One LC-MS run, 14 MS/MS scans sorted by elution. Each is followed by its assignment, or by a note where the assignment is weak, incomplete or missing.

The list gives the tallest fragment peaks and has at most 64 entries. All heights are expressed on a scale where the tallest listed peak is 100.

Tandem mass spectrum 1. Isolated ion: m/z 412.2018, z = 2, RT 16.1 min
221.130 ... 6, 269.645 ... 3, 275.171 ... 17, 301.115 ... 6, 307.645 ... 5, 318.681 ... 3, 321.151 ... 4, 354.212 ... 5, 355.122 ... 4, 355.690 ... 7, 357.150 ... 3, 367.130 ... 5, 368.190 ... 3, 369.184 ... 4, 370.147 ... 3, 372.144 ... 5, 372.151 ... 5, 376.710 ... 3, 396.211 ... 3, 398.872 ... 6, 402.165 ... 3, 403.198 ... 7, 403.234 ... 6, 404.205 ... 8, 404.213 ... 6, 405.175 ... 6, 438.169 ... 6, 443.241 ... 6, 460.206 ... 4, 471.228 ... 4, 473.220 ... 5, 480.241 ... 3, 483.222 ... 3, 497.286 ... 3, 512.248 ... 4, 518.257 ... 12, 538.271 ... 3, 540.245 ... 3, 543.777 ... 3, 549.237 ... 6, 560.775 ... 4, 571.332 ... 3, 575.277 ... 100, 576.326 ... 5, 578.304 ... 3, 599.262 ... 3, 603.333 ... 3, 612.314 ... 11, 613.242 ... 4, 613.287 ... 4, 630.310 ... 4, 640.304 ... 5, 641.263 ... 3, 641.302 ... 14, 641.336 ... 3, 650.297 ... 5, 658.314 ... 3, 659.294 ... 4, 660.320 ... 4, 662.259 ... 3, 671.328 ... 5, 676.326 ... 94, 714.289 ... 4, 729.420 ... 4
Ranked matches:
  FTGNEAGK (prob. 0.99)
Chemical formula: C35H54N10O13; Theoretical neutral mass: 822.3872 Da; Error: +2.3 ppm; Share of listed intensity explained: 53%; Measured neutral mass: 822.389 Da
Matched peaks: a2 (221.130), y3 (275.171), internal-GNE (301.115), internal-GNEA (372.151), internal-TGNE (402.165), parent-H2O++ (403.198), y4 (404.213), y5 (518.257), y6 (575.277), y7-H2O (658.314), y7-NH3 (659.294), y7 (676.326)

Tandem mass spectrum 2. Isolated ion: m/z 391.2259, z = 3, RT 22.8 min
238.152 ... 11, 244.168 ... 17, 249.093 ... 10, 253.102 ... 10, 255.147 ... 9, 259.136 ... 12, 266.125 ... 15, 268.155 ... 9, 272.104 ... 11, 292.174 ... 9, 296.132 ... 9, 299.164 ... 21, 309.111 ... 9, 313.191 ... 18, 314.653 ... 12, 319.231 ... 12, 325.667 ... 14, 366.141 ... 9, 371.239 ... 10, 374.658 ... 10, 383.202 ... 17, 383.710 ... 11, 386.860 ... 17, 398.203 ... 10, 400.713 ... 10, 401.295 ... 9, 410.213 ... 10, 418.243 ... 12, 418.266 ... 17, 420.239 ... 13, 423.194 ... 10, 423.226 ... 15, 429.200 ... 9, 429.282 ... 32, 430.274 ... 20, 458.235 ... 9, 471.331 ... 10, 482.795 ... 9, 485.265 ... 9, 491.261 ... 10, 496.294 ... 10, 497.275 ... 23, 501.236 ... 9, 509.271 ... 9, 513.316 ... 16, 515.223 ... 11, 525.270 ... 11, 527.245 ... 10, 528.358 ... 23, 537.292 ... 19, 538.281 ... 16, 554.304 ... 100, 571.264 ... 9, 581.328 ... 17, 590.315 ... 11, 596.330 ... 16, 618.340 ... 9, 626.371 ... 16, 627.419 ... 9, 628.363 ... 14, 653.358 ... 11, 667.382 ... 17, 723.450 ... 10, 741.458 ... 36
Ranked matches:
  ETTVNVVKPGK (prob. 0.90)
Chemical formula: C51H90N14O17; Theoretical neutral mass: 1170.6608 Da; Error: -4.2 ppm; Share of listed intensity explained: 13%; Measured neutral mass: 1170.656 Da
Matched peaks: y7++ (371.239), y4 (429.282), b5-H2O (527.245), y5 (528.358), y6 (627.419), y7 (741.458)

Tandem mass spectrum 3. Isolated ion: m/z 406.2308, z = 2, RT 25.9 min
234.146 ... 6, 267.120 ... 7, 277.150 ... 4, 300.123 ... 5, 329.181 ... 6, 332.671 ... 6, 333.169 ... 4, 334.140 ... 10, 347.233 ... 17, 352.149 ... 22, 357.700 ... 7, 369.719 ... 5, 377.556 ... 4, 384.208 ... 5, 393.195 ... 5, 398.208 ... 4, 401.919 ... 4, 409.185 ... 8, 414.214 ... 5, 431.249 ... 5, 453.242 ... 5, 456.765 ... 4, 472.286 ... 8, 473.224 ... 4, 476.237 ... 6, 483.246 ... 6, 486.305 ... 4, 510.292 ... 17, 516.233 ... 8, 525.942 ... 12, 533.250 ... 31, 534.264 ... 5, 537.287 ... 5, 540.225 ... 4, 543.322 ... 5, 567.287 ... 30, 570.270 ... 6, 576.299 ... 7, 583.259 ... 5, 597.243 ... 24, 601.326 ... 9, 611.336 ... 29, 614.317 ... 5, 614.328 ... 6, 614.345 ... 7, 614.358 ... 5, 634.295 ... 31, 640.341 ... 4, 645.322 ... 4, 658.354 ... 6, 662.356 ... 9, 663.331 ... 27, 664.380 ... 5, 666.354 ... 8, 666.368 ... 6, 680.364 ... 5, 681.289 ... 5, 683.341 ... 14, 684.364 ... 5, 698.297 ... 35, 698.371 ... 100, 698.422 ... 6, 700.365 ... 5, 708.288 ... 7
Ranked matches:
  ISTYISK (prob. 0.99)
Chemical formula: C37H62N8O12; Theoretical neutral mass: 810.4487 Da; Error: -2.1 ppm; Share of listed intensity explained: 30%; Measured neutral mass: 810.447 Da
Matched peaks: y2 (234.146), internal-STY-H2O (334.140), y3 (347.233), internal-STY (352.149), y4 (510.292), y5 (611.336), y6-H2O (680.364), y6 (698.371)

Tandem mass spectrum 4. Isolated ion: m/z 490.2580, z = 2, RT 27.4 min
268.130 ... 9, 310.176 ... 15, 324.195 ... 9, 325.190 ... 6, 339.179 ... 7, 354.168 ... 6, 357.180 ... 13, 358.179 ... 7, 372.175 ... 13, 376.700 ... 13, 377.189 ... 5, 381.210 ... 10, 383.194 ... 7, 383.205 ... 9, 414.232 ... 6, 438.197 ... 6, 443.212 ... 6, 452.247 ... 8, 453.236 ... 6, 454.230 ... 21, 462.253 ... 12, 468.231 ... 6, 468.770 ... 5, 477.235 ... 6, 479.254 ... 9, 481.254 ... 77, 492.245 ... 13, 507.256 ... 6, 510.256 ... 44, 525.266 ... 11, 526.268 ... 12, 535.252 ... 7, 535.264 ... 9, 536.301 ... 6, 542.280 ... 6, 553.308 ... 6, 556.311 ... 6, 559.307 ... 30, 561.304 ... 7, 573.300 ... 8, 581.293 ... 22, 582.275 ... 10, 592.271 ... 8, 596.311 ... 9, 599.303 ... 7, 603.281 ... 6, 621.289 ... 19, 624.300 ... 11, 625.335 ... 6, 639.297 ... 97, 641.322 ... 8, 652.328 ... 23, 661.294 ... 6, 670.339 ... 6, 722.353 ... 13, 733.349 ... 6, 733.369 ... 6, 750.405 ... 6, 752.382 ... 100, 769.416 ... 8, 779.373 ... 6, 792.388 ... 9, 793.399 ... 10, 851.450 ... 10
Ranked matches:
  QVLEEAYK (prob. 0.99)
Chemical formula: C44H70N10O15; Theoretical neutral mass: 978.5022 Da; Error: -0.8 ppm; Share of listed intensity explained: 57%; Measured neutral mass: 978.501 Da
Matched peaks: y2 (310.176), b3-NH3 (324.195), internal-LEE-H2O (354.168), internal-LEE (372.175), y3 (381.210), internal-LEEA (443.212), b4-H2O (452.247), b4-NH3 (453.236), parent-H2O++ (481.254), y4-H2O (492.245), y4 (510.256), b5-H2O (581.293), b5-NH3 (582.275), b5 (599.303), y5-H2O (621.289), y5 (639.297), b6-H2O (652.328), b6 (670.339), y6 (752.382), y7 (851.450)

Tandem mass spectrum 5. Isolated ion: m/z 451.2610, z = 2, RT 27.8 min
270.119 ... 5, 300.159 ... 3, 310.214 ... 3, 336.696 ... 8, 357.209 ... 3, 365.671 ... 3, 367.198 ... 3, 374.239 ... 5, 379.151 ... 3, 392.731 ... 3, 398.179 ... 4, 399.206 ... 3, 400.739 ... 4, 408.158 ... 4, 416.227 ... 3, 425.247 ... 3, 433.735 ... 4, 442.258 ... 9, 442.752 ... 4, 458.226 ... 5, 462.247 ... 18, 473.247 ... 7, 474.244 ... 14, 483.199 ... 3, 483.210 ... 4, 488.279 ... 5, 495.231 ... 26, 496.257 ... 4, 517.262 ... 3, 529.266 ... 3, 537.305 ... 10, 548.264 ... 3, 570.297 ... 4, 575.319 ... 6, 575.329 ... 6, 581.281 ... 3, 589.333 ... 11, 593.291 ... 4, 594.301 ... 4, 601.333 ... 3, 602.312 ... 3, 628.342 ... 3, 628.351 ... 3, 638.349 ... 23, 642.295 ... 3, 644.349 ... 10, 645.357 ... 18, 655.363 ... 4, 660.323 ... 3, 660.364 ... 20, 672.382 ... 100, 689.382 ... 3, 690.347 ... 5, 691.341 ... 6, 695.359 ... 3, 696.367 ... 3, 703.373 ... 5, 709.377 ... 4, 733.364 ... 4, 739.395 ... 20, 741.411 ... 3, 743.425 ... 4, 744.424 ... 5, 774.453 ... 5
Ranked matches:
  QIATELAR (prob. 0.90)
Chemical formula: C38H68N12O13; Theoretical neutral mass: 900.5029 Da; Error: +5.1 ppm; Share of listed intensity explained: 16%; Measured neutral mass: 900.507 Da
Matched peaks: parent-H2O++ (442.258), parent-NH3++ (442.752), y4 (488.279), y5 (589.333), b6-H2O (638.349), y6 (660.364), b7-H2O (709.377)

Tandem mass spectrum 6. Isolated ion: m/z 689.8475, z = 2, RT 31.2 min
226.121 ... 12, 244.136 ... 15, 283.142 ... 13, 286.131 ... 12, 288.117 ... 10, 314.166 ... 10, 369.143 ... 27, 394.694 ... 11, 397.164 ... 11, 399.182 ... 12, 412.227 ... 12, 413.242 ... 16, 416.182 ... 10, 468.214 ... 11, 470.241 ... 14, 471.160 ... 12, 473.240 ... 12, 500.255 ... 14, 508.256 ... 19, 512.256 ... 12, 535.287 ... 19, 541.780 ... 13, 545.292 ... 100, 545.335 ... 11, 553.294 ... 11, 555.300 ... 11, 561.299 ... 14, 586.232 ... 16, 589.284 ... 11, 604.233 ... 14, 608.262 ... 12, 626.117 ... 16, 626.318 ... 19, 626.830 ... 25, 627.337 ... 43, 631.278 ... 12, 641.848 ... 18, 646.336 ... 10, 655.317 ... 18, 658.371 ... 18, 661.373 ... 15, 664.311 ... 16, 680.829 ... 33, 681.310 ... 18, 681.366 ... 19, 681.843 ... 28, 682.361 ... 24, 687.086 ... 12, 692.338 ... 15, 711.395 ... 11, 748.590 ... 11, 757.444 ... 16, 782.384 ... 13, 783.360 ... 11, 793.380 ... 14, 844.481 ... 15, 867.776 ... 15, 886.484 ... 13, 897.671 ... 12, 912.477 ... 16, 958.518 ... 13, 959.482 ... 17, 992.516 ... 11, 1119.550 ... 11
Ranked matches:
  EYQNSVIPTEAK (prob. 0.90)
Chemical formula: C60H95N15O22; Theoretical neutral mass: 1377.6776 Da; Error: +2.1 ppm; Share of listed intensity explained: 17%; Measured neutral mass: 1377.680 Da
Matched peaks: y5 (545.292), b5-H2O (604.233), y6 (658.371), y7 (757.444), y8 (844.481), y9 (958.518)

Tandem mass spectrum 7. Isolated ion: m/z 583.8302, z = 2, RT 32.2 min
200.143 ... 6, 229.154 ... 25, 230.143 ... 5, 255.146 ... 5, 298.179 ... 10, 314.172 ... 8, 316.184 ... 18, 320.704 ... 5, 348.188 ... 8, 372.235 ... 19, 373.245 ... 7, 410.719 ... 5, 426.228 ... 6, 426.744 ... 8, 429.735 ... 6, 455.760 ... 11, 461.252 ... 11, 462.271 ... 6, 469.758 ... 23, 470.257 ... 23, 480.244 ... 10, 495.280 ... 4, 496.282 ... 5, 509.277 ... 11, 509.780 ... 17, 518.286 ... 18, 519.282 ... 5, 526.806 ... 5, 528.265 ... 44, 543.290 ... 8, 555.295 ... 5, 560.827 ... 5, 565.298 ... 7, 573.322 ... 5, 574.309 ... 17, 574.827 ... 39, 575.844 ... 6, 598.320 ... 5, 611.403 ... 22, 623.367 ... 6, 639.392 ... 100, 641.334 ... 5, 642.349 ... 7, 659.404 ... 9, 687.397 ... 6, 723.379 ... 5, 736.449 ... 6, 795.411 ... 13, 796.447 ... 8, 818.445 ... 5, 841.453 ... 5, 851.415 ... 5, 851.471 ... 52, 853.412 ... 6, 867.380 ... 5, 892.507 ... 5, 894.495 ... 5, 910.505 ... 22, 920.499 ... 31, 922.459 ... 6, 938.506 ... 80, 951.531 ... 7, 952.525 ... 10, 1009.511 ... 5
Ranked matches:
  IDTTPLITHR (prob. 0.60)
Measured neutral mass: 1165.646 Da
Matched peaks: y4-NH3 (509.277), y9-H2O++ (518.286), b5 (528.265), parent-H2O++ (574.827), y5 (639.392), y6 (736.449)

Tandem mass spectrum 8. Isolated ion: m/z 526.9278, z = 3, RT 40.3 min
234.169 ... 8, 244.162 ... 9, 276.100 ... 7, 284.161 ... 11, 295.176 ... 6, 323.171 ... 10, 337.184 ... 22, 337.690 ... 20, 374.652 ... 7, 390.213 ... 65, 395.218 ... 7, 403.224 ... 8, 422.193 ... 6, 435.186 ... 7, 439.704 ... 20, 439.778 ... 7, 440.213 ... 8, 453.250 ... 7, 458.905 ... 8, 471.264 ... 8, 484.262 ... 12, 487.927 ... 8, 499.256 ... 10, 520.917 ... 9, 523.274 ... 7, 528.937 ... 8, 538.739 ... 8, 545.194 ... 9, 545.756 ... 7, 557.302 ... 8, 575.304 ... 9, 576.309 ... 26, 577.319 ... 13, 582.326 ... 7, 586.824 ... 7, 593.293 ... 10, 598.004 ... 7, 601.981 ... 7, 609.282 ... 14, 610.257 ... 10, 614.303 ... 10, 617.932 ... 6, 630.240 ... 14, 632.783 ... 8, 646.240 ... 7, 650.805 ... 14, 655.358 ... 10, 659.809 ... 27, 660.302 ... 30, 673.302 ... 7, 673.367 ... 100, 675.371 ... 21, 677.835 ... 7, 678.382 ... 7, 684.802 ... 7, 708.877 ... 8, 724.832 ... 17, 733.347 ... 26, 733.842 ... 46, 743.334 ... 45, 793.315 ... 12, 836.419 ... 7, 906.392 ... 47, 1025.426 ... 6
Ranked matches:
  LFTHDEYPSVWGK (prob. 0.99)
Chemical formula: C75H103N17O21; Theoretical neutral mass: 1577.7514 Da; Error: +6.4 ppm; Share of listed intensity explained: 51%; Measured neutral mass: 1577.762 Da
Matched peaks: internal-PSV (284.161), y6++ (337.184), y3 (390.213), b4 (499.256), parent-H2O+++ (520.917), internal-HDEY (545.194), b9++ (545.756), y5 (576.309), y10++ (609.282), b5 (614.303), y11-H2O++ (650.805), y6-H2O (655.358), y11++ (659.809), y6 (673.367), y12-NH3++ (724.832), y12++ (733.347), b6 (743.334), y7 (836.419), b7 (906.392)

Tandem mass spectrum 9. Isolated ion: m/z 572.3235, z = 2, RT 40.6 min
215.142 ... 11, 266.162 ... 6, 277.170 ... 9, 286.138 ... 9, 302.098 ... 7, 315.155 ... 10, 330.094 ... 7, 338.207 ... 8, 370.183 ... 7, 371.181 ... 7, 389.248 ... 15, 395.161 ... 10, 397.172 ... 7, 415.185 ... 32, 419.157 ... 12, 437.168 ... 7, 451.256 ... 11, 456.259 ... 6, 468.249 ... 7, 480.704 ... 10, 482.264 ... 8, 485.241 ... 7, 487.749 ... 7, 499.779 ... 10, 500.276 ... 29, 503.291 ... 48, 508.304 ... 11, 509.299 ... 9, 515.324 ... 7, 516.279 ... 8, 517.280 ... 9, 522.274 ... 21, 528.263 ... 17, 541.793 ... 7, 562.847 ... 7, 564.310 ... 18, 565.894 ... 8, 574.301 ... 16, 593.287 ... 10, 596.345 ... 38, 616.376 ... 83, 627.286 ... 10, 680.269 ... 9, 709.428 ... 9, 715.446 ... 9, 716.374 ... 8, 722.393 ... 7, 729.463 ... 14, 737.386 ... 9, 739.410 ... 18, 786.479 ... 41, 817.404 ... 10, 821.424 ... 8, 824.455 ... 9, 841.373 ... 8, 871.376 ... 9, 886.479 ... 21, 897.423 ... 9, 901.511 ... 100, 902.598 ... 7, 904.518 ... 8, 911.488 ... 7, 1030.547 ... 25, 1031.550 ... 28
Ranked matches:
  LEDGIINITR (prob. 0.99)
Chemical formula: C49H86N14O17; Theoretical neutral mass: 1142.6295 Da; Error: +2.5 ppm; Share of listed intensity explained: 47%; Measured neutral mass: 1142.632 Da
Matched peaks: internal-DGI (286.138), internal-EDG (302.098), y3 (389.248), b4-H2O (397.172), b4 (415.185), y8++ (451.256), y4 (503.291), b5 (528.263), y5 (616.376), y6 (729.463), b7-H2O (737.386), y7 (786.479), y8 (901.511), y9 (1030.547), y9 isotope (1031.550)

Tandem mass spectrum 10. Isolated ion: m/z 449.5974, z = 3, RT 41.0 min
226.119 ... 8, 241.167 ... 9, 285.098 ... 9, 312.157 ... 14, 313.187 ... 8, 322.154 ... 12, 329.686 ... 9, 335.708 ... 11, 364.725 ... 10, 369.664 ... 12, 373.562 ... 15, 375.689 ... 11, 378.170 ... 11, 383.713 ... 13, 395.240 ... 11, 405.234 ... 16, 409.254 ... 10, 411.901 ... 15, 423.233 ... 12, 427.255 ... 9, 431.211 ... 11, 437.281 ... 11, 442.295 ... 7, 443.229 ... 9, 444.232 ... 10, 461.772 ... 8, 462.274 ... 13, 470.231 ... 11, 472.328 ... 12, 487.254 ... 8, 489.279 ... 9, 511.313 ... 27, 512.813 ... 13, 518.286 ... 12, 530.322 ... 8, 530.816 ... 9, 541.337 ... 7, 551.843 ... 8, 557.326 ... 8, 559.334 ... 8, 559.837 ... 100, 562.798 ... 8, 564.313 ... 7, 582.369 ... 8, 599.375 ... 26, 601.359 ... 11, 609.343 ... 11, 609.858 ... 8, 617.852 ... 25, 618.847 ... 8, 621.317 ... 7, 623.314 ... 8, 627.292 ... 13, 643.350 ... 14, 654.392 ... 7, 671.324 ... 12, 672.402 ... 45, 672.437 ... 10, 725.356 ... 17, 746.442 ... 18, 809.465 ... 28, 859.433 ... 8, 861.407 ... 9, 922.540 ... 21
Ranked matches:
  IDPVLHAEILAR (prob. 0.99)
Chemical formula: C61H103N17O17; Theoretical neutral mass: 1345.7718 Da; Error: -1.0 ppm; Share of listed intensity explained: 38%; Measured neutral mass: 1345.770 Da
Matched peaks: internal-DPV (312.157), y10+++ (373.562), y7++ (405.234), y11+++ (411.901), internal-AEIL (427.255), y8++ (461.772), y4 (472.328), y9++ (511.313), y10++ (559.837), y5 (601.359), y6-H2O (654.392), y6 (672.402), y7 (809.465), y8 (922.540)

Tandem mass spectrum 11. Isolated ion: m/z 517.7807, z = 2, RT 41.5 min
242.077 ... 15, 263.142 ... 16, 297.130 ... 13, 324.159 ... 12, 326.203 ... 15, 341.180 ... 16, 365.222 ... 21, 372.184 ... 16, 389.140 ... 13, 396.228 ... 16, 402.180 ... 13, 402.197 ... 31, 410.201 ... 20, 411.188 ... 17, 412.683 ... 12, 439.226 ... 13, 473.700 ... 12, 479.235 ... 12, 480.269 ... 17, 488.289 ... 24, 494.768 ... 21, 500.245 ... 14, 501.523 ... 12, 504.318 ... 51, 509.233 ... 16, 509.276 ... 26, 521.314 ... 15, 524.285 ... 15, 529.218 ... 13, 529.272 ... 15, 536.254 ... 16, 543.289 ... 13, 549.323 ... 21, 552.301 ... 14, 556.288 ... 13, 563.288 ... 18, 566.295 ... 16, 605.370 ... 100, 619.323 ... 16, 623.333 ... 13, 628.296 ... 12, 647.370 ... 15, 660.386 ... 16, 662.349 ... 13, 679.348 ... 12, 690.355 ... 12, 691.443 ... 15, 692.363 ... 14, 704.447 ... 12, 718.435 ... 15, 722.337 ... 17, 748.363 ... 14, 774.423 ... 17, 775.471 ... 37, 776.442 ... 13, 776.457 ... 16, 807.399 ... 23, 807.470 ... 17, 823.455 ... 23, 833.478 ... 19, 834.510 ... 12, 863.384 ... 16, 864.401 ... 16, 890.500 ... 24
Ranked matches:
  GSDGLTPFIK (prob. 0.99)
Chemical formula: C47H75N11O15; Theoretical neutral mass: 1033.5444 Da; Error: +2.4 ppm; Share of listed intensity explained: 24%; Measured neutral mass: 1033.547 Da
Matched peaks: b3-H2O (242.077), y9-H2O++ (480.269), y4 (504.318), parent-NH3++ (509.276), y5 (605.370), b7 (628.296), y7 (775.471), y8 (890.500)

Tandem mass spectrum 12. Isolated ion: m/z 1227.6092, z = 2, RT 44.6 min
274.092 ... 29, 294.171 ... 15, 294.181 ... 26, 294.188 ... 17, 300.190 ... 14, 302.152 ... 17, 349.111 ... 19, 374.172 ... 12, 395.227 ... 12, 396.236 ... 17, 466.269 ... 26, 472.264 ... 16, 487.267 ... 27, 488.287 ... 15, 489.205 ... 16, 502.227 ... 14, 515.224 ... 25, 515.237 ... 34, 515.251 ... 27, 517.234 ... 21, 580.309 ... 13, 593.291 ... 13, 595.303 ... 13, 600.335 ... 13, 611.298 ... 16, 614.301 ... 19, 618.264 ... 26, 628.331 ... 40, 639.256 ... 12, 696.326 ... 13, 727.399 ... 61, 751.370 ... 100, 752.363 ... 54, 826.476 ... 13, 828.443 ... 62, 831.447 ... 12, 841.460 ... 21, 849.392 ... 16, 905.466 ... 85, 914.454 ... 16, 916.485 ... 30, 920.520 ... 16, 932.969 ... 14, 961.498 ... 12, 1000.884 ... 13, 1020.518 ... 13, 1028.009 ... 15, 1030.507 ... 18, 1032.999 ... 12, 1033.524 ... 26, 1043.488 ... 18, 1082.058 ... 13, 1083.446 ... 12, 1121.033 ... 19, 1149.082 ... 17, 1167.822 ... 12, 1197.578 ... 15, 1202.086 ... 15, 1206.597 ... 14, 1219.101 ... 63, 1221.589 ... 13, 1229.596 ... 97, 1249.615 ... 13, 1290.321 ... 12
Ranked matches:
  SANEIIVTSYQTNQPLDNATFK (prob. 0.99)
Chemical formula: C107H168N28O38; Theoretical neutral mass: 2453.2074 Da; Error: -1.5 ppm; Share of listed intensity explained: 33%; Measured neutral mass: 2453.204 Da
Matched peaks: y2 (294.181), y3 (395.227), y4 (466.269), b5 (515.251), y5 (580.309), a6 (600.335), b6-NH3 (611.298), b6 (628.331), b7 (727.399), b8 (828.443), y8 (905.466), y17-H2O++ (961.498), y9 (1033.524), b11 (1206.597), parent-NH3++ (1219.101)

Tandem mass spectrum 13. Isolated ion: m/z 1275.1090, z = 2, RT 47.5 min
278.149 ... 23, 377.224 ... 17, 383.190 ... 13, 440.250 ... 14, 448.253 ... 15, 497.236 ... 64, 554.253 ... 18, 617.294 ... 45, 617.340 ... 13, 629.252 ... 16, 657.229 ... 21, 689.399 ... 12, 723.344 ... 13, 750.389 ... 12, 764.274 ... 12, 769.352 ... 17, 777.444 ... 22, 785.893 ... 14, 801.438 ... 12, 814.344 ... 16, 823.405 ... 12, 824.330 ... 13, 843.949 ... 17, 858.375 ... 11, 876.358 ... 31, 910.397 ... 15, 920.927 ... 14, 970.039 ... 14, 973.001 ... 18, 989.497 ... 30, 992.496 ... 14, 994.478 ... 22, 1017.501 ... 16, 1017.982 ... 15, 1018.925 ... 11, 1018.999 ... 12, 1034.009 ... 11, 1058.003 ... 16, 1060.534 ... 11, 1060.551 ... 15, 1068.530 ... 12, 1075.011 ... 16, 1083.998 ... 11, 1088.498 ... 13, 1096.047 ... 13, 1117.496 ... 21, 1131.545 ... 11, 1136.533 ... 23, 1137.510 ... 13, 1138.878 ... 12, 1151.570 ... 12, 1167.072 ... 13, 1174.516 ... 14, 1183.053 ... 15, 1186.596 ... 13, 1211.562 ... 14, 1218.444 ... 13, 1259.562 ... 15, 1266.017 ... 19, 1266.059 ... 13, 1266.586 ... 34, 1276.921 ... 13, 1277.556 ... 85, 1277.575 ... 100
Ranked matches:
  SSDAEDTGILQGNWNANSQLAVMK (prob. 0.90)
Chemical formula: C106H169N31O40S; Theoretical neutral mass: 2548.1864 Da; Error: +6.7 ppm; Share of listed intensity explained: 15%; Measured neutral mass: 2548.203 Da
Matched peaks: y2 (278.149), y3 (377.224), y4 (448.253), y6 (689.399), b9 (876.358), y18++ (973.001), b11 (1117.496), b12 (1174.516), parent-NH3++ (1266.586)

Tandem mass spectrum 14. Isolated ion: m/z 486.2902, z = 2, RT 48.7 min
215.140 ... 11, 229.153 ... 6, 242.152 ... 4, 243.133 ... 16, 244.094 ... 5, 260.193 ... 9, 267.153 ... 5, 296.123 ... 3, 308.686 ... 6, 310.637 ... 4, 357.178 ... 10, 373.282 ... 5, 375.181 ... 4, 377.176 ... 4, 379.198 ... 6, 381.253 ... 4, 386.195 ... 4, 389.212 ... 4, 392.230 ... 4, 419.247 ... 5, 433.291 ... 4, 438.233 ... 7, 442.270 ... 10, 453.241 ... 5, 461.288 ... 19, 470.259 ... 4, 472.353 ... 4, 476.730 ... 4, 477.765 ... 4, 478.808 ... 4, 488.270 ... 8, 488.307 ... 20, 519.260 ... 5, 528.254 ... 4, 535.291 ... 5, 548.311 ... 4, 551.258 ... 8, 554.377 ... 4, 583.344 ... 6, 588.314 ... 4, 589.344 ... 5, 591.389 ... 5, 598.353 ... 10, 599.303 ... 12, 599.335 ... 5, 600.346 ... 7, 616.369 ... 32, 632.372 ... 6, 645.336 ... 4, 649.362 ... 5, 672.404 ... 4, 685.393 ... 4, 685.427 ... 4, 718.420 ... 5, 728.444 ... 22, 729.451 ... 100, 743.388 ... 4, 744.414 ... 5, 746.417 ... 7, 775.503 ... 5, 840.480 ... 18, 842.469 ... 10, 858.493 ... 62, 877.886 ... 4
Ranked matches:
  IELQDLLK (prob. 0.95)
Chemical formula: C44H78N10O14; Theoretical neutral mass: 970.5699 Da; Error: -4.2 ppm; Share of listed intensity explained: 56%; Measured neutral mass: 970.566 Da
Matched peaks: a2 (215.140), internal-LQ (242.152), b2 (243.133), internal-QD (244.094), y2 (260.193), y5++ (308.686), internal-LQD (357.178), y3 (373.282), internal-LQDL (470.259), y4 (488.307), y5-H2O (598.353), b5 (599.303), y5-NH3 (599.335), y5 (616.369), y6 (729.451), y7-H2O (840.480), y7 (858.493)

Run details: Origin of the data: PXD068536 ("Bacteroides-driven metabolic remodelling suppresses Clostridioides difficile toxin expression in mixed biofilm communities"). Source species: Phocaeicola dorei CL02T00C15. Proteins were proteolysed with trypsin. Run on timsTOF Pro.